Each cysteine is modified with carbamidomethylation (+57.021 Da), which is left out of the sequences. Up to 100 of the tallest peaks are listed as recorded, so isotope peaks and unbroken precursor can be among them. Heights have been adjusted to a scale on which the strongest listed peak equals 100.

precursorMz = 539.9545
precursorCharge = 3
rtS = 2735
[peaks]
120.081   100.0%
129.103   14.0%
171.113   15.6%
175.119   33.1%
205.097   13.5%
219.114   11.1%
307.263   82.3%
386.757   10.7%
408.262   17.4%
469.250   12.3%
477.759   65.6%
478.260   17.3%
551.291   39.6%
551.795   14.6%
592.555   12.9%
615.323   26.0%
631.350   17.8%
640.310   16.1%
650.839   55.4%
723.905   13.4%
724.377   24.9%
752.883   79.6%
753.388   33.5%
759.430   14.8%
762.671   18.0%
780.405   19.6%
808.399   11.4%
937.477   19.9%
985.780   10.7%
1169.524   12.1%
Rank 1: LGFAQFPSLPNRDR 99%
Modifications: none; Elemental formula: C73H112N22O20; Calculated monoisotopic mass: 1616.8423 Da; Share of listed intensity explained: 69%; Backbone bonds with an ion: 7 of 13; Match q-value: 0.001; Precursor neutral mass: 1616.842 Da
Peak assignments:
y1+	175.119
y8++	477.759
y9++	551.291
y10++	615.323
y11++	650.839
y12++	724.377
y13++	752.883
b2+	171.113
y5-NH3+	640.310
y8-NH3+	937.477
y8-NH3++	469.250
int. GF	205.097
int. FA	219.114
immonium F	120.081
y8++ isotope	478.260
y9++ isotope	551.795
y13++ isotope	753.388

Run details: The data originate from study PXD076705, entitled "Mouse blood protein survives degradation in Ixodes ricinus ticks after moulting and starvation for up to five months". The material is from Ixodes ricinus. The digestion used trypsin. Data were collected with HCD fragmentation on Q Exactive HF.